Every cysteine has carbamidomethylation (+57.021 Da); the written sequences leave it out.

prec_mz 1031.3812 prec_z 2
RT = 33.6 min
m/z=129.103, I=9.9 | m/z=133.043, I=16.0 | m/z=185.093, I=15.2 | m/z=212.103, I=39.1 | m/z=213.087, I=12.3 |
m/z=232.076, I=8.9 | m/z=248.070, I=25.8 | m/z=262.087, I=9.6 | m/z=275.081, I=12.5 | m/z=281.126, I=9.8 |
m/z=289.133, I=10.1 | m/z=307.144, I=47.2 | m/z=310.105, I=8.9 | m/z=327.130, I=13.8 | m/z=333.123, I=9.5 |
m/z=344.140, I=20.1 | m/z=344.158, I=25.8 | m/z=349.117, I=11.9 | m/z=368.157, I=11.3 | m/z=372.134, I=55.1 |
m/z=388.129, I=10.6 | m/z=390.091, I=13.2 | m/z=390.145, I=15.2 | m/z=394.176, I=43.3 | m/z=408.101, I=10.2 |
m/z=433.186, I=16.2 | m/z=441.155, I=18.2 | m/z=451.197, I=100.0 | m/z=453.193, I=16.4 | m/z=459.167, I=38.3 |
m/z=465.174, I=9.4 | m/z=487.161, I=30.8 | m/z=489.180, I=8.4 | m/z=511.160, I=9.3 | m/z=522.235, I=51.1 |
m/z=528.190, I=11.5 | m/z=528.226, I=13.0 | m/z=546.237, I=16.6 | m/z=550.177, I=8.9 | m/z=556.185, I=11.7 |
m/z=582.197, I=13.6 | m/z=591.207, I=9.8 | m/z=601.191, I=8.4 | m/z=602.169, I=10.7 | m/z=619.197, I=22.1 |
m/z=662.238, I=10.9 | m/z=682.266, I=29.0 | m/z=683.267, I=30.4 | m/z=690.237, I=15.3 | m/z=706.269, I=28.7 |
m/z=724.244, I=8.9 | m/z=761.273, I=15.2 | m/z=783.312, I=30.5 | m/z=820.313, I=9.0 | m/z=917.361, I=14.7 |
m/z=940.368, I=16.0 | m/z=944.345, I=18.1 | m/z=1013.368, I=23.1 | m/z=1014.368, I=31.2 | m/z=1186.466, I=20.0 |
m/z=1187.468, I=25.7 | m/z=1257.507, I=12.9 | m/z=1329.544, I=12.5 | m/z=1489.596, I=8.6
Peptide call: DPNCSCAAGVSCTCAGSCK
Confidence: confident
Monoisotopic mass: 2060.7479 Da
Protein's organism: Homo sapiens
Precursor neutral mass: 2060.748 Da
Annotated peaks: y2 +CK 307.144; y3 +S 394.176; y4 +G 451.197; y5 +A 522.235; y6 +C 682.266; y7 +T 783.312; y11 1186.466; y12 +A 1257.507; b2 +DP 213.087; b3 +N 327.130; b4 +C 487.161; y1-H2O 129.103; y2-H2O 289.133; y4-H2O 433.186; b3-NH3 310.105; b5-H2O 556.185; a2 185.093; a4 459.167; internal TCA 333.123; internal SCT 349.117; internal PNC 372.134; internal CSC-H2O 390.091; internal SCAA 390.145; internal CSC 408.101; internal PNCSC 619.197; internal PNCSCA 690.237; C(cam) immonium 133.043; y11 isotope 1187.468

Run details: The biological source of the sample is Homo sapiens. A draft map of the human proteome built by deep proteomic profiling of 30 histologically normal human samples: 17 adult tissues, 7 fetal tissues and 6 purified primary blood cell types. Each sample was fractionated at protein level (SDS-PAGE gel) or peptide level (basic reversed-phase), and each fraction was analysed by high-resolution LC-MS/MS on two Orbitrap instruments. Digested with trypsin. Fragmentation method: HCD.